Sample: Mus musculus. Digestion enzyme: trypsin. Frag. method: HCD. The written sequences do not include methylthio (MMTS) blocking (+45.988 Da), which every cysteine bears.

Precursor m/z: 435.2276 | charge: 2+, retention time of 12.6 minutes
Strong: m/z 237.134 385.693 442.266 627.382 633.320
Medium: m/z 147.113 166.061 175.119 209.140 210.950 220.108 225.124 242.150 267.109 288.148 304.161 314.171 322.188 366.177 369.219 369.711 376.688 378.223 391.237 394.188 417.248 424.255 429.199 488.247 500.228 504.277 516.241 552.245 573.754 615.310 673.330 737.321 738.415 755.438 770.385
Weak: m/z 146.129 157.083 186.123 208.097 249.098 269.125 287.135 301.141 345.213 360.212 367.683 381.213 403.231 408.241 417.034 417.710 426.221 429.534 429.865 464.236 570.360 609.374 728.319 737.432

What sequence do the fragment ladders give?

Precursor record: m/z 435.2276 | charge 2+ | neutral mass 868.441 Da.

y series, reading in from the C-terminus, initial value water plus a proton (19.018):
y1 175.119: +156.101 = R
y2 304.161: +129.042 = E
y3 403.231: +99.070 = V
y4 504.277: +101.046 = T
y5 633.320: +129.043 = E
y6 770.385: +137.065 = H
End of the y ladder to MH+: 99.06 = V

Here is the b series, read from the N-terminus and starting from a proton (1.007):
b2 237.134: +236.127 = a gap that could be H + V
b3 366.177: +129.043 = E

The matched peptide is VHETVER, calculated mass 868.440 Da.

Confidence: high
Peaks accounted for:
385.693	y6²⁺
633.320	y5
237.134	b2
504.277	y4
304.161	y2
175.119	y1
209.140	a2
366.177	b3
376.688	y6-H2O²⁺
615.310	y5-H2O
267.109	internal HE
770.385	y6
287.135	y2-NH3
249.098	internal HE-H2O
426.221	prec-H2O²⁺
403.231	y3
Another precursor seems to contribute: LQGKPPTK (2+), giving y1 147.113, b2 242.150, y3 345.213, y4 442.266, y5 570.360, y6 627.382, y7 755.438